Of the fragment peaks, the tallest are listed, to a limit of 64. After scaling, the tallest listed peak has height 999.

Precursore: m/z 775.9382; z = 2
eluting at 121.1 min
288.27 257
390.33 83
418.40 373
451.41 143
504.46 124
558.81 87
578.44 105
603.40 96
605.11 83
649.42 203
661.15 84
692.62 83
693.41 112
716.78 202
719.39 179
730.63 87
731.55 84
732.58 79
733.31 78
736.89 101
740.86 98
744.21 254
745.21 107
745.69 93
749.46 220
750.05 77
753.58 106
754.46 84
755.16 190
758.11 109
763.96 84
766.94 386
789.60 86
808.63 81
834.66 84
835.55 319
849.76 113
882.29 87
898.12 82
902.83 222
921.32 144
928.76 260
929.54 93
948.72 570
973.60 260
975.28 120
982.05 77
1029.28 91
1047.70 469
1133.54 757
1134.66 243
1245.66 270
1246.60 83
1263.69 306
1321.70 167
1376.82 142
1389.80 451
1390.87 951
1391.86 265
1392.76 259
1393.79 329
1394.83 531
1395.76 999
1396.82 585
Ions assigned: y9 1133.54, b5 948.72, b6 1047.70, precursor-H2O²⁺ 766.94, b1 418.40, b4 835.55, b8 1263.69, b8-H2O 1245.66, y8 973.60, y2 288.27, b3 649.42, b9 1376.82, y4 504.46, b2 578.44, y5 603.40, a1 390.33, b8-H2O 13C 1246.60
Ranked matches:
  (+304.21)-LC(+57.02)AWLVSELR, probability 0.99
Elemental formula: C64[13C]7H116N16[15N]2O18S; Error: +0.5 ppm; Intensity explained: 34%; Order taken from the database: S7-E8

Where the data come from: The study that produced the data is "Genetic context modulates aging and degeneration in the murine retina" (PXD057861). Source organism: Mus musculus. Experimental condition: material: retina; mixed conditions: nine mouse strains at 4, 12 and 18 months, both sexes, plus pooled carrier channel. Enzyme used for proteolysis: trypsin. Acquisition details: instrument Orbitrap Eclipse, fragmentation CID. Expect fragment mass errors of up to 0.5 m/z.